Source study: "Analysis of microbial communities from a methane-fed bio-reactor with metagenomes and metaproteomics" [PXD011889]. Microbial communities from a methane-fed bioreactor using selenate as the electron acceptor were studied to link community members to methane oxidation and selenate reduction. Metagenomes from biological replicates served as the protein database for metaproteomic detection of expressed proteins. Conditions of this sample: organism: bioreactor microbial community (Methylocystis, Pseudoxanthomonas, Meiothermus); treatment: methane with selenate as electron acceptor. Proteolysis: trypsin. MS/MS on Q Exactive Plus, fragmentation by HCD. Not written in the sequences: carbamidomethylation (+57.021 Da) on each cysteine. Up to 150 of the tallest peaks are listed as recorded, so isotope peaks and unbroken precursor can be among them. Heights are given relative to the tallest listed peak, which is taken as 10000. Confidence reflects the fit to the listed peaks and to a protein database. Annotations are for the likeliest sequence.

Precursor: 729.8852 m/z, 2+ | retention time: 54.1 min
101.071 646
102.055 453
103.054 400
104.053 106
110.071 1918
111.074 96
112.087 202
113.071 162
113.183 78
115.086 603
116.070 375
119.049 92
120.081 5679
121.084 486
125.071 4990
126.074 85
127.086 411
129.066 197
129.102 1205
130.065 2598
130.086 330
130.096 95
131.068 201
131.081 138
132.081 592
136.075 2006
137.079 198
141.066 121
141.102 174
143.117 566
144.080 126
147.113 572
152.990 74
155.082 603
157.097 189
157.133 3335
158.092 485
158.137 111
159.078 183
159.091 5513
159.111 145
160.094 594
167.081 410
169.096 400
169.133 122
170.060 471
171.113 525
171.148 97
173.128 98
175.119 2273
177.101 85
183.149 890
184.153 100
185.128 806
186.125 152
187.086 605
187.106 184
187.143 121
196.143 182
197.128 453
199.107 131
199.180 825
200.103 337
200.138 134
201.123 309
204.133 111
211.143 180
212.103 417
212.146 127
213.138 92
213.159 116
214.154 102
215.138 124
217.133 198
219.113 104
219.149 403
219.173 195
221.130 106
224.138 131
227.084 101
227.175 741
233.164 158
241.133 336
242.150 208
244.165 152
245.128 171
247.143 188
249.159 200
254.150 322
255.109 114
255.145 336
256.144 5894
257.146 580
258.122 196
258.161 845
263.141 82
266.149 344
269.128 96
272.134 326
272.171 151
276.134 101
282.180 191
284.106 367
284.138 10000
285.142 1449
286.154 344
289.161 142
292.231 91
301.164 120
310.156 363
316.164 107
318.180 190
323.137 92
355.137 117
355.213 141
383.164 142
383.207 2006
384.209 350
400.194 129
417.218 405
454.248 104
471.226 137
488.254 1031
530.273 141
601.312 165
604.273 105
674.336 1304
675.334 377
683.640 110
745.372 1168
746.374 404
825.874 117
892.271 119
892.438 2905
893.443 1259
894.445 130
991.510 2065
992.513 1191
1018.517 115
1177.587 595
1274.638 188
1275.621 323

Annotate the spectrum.
y1 +R 175.119 | y2 +N 289.161 | y3 +Q 417.218 | y4 +A 488.254 | y5 +W 674.336 | y6 +A 745.372 | y7 +F 892.438 | y8 +V 991.510 | y9 +W 1177.587 | y10 +P 1274.638 | b2 +AI 185.128 | b3 +P 282.180 | y1-NH3 158.092 | y2-NH3 272.134 | y3-NH3 400.194 | y4-NH3 471.226 | a2 157.133 | VFA internal 318.180 | PWV internal 383.207 | PWVF internal 530.273 | PWVFA internal 601.312 | Q immonium 101.071 | R-NH3 immonium 112.087 | F immonium 120.081 | W immonium 159.091 | F immonium isotope 121.084 | a2 isotope 158.137 | W immonium isotope 160.094 | PWV internal isotope 384.209 | y5 isotope 675.334 | y6 isotope 746.374 | y7 isotope 893.443 | y7 2nd isotope 894.445 | y8 isotope 992.513

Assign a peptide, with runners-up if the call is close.
1. AIPWVFAWAQNR | confident, 99%

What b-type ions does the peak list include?
b2 and b3.